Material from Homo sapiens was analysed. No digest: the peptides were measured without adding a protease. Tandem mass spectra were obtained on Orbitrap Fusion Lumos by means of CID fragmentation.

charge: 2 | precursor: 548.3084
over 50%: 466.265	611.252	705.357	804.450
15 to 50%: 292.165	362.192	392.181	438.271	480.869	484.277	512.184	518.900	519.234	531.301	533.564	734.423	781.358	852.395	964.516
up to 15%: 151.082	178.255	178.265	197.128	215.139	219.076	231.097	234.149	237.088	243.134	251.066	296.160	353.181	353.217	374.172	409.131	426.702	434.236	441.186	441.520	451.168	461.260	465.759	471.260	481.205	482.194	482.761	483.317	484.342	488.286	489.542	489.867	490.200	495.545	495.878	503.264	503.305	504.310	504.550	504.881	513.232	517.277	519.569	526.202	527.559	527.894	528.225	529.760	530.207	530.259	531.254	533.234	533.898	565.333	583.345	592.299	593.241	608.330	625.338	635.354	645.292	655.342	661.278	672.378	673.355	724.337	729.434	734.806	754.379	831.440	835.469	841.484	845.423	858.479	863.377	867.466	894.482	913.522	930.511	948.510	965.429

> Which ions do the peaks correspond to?
362.19 is y_3, 461.26 is y_4, 608.33 is y_5, 804.45 is y_7, 292.17 is b_2, 488.29 is b_4, 635.35 is b_5, 734.42 is b_6, 835.47 is b_7, 964.52 is b_8, 482.76 is b_8^2+, 243.13 is y_2-H2O, 471.26 is b_4-NH3

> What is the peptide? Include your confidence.
YKPVFVTEI
ID confidence: 0.99
Competing matches: n/a

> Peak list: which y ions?
y3, y4, y5 and y7.

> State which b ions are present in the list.
b2, b4, b5, b6, b7 and b8.

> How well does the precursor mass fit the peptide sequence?
With a calculated m/z of 548.3079, the error comes to +1.0 ppm.